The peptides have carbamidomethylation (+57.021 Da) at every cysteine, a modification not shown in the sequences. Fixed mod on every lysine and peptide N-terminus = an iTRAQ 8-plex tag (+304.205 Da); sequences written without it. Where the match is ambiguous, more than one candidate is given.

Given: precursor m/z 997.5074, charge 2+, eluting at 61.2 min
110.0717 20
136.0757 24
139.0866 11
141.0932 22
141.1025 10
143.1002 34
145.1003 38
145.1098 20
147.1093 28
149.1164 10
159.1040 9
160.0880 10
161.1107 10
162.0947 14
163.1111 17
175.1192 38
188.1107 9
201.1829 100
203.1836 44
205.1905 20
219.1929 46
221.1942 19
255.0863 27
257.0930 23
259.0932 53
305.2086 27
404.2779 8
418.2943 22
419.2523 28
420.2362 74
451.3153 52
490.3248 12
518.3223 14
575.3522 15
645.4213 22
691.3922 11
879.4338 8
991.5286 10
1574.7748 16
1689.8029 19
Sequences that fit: {"DTSTSTVYMELSSLR": 0.60}
Measured neutral mass: 1993.000 Da
Fragment assignments: 420.2362 is b1 | 175.1192 is y1 | 136.0757 is imm Y | 1574.7748 is y14 | 575.3522 is y5 | 879.4338 is b6-H2O

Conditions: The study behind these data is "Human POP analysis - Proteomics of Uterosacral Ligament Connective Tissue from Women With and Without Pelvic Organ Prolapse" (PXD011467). Material from Homo sapiens was analysed. Tissue ground in liquid nitrogen, extracted in SDS/DTT/Tris buffer at 95 °C with sonication, tryptic digestion, iTRAQ labelling, LC-MS/MS on a Q Exactive. Conditions of this sample: material: uterosacral ligament connective tissue. Proteins were proteolysed with trypsin. Data acquired on Q Exactive.